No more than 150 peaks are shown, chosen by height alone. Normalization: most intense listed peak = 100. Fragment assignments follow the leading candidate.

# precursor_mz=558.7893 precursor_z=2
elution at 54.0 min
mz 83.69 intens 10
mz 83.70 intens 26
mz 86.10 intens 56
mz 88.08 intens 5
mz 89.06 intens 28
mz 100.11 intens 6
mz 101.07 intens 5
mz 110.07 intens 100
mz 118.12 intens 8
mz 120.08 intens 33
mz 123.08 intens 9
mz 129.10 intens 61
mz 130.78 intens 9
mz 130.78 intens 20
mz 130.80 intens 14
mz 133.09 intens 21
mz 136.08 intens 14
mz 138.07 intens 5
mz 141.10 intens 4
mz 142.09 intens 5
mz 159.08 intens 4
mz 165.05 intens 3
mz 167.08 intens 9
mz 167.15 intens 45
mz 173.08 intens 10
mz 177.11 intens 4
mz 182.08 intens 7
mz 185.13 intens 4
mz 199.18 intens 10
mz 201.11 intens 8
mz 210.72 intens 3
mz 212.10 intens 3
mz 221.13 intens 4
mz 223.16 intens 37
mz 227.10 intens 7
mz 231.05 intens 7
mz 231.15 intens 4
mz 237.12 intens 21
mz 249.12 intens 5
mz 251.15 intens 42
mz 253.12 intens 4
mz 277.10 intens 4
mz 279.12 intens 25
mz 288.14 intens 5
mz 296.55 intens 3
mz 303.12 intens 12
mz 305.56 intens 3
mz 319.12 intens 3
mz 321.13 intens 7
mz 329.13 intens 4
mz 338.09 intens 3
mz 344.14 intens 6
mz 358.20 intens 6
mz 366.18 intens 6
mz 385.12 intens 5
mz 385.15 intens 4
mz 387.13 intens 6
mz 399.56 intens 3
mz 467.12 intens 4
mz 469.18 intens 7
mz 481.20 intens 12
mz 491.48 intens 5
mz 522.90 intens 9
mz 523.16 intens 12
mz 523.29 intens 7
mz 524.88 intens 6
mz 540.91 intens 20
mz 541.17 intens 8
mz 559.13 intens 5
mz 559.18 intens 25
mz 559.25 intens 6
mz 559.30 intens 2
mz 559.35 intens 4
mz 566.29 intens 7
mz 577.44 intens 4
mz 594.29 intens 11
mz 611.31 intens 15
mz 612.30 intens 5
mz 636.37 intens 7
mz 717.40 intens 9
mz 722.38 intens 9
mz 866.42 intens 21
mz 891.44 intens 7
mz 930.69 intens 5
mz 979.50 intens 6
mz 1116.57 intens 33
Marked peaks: 237.12 = y2, 523.29 = y5, 636.37 = y6, 866.42 = y8, 979.50 = y9, 251.15 = b2, 366.18 = b3, 481.20 = b4, 594.29 = b5, 722.38 = b6, 223.16 = a2, 566.29 = a5, 1116.57 = precursor, 344.14 = int LDD, 86.10 = immonium L/I, 110.07 = immonium H, 120.08 = immonium F
Top hit: HLDDLKGTFA
P(correct): 0.99
PTMs: none
Matched intensity: 39%
Bonds covered: 7 of 9
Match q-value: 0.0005
Neutral mass: 1115.564 Da
Order not shown by the fragments: G7-T8, F9-A10

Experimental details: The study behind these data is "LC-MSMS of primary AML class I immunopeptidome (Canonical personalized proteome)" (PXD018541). The origin of the sample is Homo sapiens. Sample conditions: material: leukemic blasts; clinical group: acute myeloid leukemia; extract: MHC class I peptides. No digest: the peptides were measured without adding a protease. Spectra from Q Exactive HF.